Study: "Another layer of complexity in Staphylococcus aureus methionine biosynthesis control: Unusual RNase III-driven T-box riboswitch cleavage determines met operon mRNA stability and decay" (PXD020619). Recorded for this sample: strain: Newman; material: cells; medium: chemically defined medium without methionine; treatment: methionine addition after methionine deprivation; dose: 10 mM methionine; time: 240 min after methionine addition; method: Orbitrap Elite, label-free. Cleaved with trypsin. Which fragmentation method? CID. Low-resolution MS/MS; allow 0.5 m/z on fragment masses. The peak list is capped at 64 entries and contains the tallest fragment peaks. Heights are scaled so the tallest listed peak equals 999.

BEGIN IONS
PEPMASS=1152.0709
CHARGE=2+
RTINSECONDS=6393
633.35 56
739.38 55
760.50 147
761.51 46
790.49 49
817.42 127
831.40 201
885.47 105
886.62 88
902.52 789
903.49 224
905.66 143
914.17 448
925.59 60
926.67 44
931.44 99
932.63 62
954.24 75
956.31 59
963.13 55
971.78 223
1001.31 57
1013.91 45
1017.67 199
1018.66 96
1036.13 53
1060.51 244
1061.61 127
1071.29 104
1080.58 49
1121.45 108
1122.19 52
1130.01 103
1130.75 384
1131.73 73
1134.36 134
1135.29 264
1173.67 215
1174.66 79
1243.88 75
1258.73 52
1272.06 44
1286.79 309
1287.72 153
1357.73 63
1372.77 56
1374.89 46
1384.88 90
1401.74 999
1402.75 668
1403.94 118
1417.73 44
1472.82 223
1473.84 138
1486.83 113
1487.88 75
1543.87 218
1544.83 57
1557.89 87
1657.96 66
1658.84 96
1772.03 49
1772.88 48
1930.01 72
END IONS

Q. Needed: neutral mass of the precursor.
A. 2302.127 Da, from (m/z − 1.00728) × 2.

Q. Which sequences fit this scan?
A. TMEDRLANEILDAANNTGGAVK [very strong, 99%]

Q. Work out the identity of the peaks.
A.
- b12, 1401.74
- y10, 902.52
- b12 iso1, 1402.75
- y18(2+), 914.17
- y12, 1130.75
- b11, 1286.79
- b9, 1060.51
- b13, 1472.82
- y19(2+), 971.78
- b14, 1543.87
- b10, 1173.67
- y9, 831.40
- y11, 1017.67
- b11 iso1, 1287.72
- y8, 760.50
- b13 iso1, 1473.84
- b9 iso1, 1061.61
- b7, 817.42
- y15, 1486.83
- y10-NH3, 885.47
- b8, 931.44
- y11 iso1, 1018.66
- y16, 1557.89
- b10 iso1, 1174.66
- y15 iso1, 1487.88
- y13, 1243.88
- y12 iso1, 1131.73
- b18, 1930.01
- b15, 1657.96
- b8 iso1, 932.63
- b14 iso1, 1544.83
- b5, 633.35
- y14, 1372.77
- y20(2+), 1036.13
- a11, 1258.73
- b16, 1772.03
- b16 iso1, 1772.88
- y8 iso1, 761.51

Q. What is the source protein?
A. Small ribosomal subunit protein uS7 (rpsG, A6QEJ8), residues 115 to 136.

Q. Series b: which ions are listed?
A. b5, b7, b8, b9, b10, b11, b12, b13, b14, b15, b16 and b18.

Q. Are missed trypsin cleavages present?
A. 1 found, after R5.

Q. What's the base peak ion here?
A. For m/z 1401.74, the assignment is b12: the first 12 residues (TMEDRLANEILD), charge 1+.